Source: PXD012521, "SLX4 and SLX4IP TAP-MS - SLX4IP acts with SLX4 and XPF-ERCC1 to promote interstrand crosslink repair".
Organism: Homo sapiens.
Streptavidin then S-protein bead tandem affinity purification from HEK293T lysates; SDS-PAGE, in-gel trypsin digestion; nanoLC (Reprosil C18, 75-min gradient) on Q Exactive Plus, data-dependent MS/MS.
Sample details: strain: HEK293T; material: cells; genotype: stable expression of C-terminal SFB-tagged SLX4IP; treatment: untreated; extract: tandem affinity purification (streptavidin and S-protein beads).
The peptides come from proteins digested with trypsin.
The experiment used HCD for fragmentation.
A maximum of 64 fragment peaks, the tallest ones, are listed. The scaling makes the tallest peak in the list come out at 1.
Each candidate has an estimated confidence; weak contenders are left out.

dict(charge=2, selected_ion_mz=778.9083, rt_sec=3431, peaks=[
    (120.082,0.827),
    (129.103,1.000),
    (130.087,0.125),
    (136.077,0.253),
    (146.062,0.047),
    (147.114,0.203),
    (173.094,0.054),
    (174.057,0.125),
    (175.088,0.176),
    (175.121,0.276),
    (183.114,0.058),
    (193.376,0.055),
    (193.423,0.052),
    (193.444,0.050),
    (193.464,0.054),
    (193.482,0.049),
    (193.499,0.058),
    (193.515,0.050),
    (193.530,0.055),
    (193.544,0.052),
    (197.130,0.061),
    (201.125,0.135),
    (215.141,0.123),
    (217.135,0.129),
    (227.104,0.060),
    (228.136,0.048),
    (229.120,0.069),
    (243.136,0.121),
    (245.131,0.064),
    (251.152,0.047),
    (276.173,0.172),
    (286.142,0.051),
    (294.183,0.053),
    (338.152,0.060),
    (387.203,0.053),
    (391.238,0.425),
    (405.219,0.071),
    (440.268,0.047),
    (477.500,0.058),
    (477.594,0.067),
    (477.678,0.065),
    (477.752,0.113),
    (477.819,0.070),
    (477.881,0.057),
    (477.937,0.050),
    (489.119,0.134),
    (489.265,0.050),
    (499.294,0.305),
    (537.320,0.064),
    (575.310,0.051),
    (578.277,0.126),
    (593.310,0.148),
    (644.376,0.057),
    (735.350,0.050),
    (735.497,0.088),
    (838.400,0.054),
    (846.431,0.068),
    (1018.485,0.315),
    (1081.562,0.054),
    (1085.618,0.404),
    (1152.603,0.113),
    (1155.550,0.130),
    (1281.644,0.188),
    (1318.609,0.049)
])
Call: FKEANNFLW(+15.99)PFK (0.90)
Mods: oxidation on W9
Chemical formula: C77H105N17O18
Theoretical neutral mass: 1555.7823 Da
Bonds covered: 7 of 11
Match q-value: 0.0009
Protein's organism: Homo sapiens
Observed mass: 1555.802 Da
Residues the ladder does not order: F1-K2, N5-L8
Peak annotations: 147.114 [y1 +K] | 294.183 [y2 +F] | 391.238 [y3 +P] | 593.310 [y4 +W(+15.99)] | 1081.562 [y8] | 1152.603 [y9 +A] | 1281.644 [y10 +E] | 276.173 [b2 +FK] | 405.219 [b3 +E] | 129.103 [y1-H2O] | 130.087 [y1-NH3] | 387.203 [b3-H2O] | 120.082 [F immonium]